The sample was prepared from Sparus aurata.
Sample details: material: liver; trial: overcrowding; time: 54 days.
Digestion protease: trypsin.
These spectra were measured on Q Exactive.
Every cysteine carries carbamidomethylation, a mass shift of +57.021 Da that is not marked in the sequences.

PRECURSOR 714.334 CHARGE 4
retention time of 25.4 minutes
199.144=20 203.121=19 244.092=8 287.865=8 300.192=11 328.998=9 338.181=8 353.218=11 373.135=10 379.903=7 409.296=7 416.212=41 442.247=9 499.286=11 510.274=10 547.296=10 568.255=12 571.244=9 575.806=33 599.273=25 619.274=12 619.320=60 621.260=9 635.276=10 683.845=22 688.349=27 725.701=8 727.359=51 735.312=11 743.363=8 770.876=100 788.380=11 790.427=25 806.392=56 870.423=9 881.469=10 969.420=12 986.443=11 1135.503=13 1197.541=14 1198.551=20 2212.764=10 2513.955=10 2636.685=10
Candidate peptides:
1) VVTAQENEDEQASSESGGQTPGPQRPR - 0.90
Elemental formula: C114H184N38O48 | Theoretical neutral mass: 2853.3125 Da | Intensity explained: 58% | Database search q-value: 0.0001 | Measured neutral mass: 2853.307 Da | Residues whose order the peaks leave open: A4-Q5, E6-D9, G18-R27
What each peak is: {"b2+": 199.144, "internal EN": 244.092, "b3+": 300.192, "b4-H2O+": 353.218, "internal ENE": 373.135, "b5+": 499.286, "y9-NH3++": 510.274, "y10++": 547.296, "y11++": 575.806, "y12++": 619.320, "y13++": 683.845, "y14++": 727.359, "y15++": 770.876, "y7-NH3+": 790.427, "y16++": 806.392, "y17++": 870.423, "b9-NH3+": 969.420, "b9+": 986.443}